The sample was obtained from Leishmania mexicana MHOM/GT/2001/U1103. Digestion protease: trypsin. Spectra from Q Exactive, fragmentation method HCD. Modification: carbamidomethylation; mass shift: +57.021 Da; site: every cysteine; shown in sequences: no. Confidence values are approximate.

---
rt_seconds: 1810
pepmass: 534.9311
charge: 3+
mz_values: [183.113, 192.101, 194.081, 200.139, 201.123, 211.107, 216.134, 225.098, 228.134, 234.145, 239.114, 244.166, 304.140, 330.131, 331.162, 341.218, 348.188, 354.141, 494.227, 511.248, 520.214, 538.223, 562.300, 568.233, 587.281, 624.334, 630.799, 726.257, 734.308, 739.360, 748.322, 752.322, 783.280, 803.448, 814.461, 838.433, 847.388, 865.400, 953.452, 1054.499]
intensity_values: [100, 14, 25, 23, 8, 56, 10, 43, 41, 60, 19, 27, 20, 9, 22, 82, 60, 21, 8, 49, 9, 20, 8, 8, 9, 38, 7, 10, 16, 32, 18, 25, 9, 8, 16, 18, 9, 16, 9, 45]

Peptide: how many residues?
Peptide length = 14 residues.

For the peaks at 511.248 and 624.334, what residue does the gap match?
A difference of 113.086 is observed; it matches leucine or isoleucine (L/I), residue mass 113.084.

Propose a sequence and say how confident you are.
LNPSHTDVDLYNSK 99%

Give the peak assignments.
234.145 y2, 348.188 y3, 511.248 y4, 624.334 y5, 739.360 y6, 838.433 y7, 953.452 y8, 1054.499 y9, 228.134 b2, 216.134 y2-H2O, 331.162 y3-NH3, 494.227 y4-NH3, 587.281 y10-H2O++, 630.799 y11-H2O++, 211.107 b2-NH3, 748.322 b7-NH3, 847.388 b8-NH3, 200.139 a2, 225.098 internal SH, 239.114 internal HT, 330.131 internal DVD, 354.141 internal HTD, 538.223 internal PSHTD

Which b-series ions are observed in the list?
b2.

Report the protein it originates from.
Protein kinase domain-containing protein (LMXM_18_0270, E9ARG4), residues 254 to 267.

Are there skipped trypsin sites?
None.